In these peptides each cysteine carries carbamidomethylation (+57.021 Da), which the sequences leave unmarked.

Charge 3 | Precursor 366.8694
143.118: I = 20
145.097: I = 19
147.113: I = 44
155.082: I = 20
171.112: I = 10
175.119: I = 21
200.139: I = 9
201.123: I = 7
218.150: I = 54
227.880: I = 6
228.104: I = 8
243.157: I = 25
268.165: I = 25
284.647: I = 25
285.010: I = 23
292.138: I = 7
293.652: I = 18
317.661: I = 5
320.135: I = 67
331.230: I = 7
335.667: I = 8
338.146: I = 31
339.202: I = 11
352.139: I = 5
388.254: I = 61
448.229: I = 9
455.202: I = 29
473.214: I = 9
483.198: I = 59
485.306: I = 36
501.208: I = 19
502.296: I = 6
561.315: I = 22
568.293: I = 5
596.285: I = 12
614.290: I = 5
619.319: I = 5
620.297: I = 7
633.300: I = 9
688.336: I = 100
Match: EAHYLPGLAK
Estimated confidence: 0.99
Modified residues: none
Mass error: -0.5 ppm
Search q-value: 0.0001
Observed mass: 1097.586 Da
Fragment matches:
320.135: b3-H2O
388.254: y4
483.198: b4-H2O
218.150: y2
147.113: y1
485.306: y5
338.146: b3
268.165: internal LPG
243.157: y5++
143.118: internal GL-CO
155.082: internal PG
501.208: b4
596.285: b5-H2O
339.202: internal PGLA
171.112: internal GL
473.214: a4
200.139: y2-H2O
331.230: y3
201.123: y2-NH3
614.290: b5

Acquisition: Species sampled: Caenorhabditis elegans. Sample details: material: whole worm lysate, RNA bait pulldown; time: gravid adult; medium: NGM plates with E. coli HB101. Proteins were subjected to digestion with trypsin. Analysis was carried out on Q Exactive. The peak lists were processed by MaxQuant, which moves fragments of known charge to their 1+ m/z.